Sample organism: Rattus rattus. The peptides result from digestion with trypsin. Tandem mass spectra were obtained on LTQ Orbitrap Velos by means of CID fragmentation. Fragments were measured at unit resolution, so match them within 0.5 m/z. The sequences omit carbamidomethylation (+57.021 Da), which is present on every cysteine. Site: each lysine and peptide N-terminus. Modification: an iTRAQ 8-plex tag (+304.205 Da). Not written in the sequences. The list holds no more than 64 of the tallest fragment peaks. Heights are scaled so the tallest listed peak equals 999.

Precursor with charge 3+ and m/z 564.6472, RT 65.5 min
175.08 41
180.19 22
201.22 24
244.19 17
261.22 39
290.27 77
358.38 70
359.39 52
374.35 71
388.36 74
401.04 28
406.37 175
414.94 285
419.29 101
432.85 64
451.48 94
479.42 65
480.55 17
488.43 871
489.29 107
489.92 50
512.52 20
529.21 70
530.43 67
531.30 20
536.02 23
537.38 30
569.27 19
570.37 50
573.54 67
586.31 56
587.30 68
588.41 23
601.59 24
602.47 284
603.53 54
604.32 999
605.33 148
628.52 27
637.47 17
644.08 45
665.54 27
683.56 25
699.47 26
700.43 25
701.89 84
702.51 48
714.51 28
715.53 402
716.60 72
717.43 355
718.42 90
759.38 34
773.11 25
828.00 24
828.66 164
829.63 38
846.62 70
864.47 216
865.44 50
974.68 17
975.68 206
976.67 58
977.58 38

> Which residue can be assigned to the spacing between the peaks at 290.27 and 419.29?
It works out to 129.02, which fits glutamate (E) (residue mass 129.04).

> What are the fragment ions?
y5: 604.32
b6^2: 488.43
b4: 715.53
y6: 717.43
b5^2: 414.94
b3: 602.47
y7: 864.47
b6: 975.68
b1: 406.37
b5: 828.66
y5 iso1: 605.33
y3: 419.29
y6 iso1: 718.42
b10^2: 701.89
y2: 290.27
b4 iso1: 716.60
y5-NH3: 587.30
b8^2: 573.54
y7^2: 432.85
b6 iso1: 976.67
b3 iso1: 603.53
y7 iso1: 865.44
y11^2: 644.08
b5 iso1: 829.63
y6-H2O: 699.47
y5-NH3 iso1: 588.41

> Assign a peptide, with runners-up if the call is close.
TPVLLM(+15.99)LGQEDR, confident, 99%

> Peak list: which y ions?
y2, y3, y5, y6, y7 and y11.